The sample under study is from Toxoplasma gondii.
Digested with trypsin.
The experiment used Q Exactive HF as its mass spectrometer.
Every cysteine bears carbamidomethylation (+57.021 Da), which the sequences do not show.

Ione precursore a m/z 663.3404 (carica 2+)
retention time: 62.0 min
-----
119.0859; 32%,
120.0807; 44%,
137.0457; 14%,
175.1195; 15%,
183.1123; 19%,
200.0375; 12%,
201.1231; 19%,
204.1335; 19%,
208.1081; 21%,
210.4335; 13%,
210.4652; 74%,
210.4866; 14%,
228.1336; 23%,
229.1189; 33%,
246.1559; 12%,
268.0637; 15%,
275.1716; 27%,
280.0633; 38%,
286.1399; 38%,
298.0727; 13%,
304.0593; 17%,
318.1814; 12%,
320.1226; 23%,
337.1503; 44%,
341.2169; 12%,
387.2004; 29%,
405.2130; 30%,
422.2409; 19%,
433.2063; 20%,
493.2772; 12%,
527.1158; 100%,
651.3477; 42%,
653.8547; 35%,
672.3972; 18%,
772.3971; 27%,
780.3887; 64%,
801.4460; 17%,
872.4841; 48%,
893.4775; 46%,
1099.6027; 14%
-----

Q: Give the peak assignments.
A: y2 +GK 204.1335; y3 +A 275.1716; y4 +F 422.2409; y5 +A 493.2772; y7 +GT 651.3477; y8 +E 780.3887; y9 +I 893.4775; b2 +LN[Deamidated] 229.1189; b3 +G 286.1399; b4 +F 433.2063; y4-NH3 405.2130; a2 201.1231; internal GFI 318.1814; internal N[Deamidated]GF 320.1226; Imm-F 120.0807

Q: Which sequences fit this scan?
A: LN[Deamidated]GFIEGTAFAGK (very strong)

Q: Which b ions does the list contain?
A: b2, b3 and b4.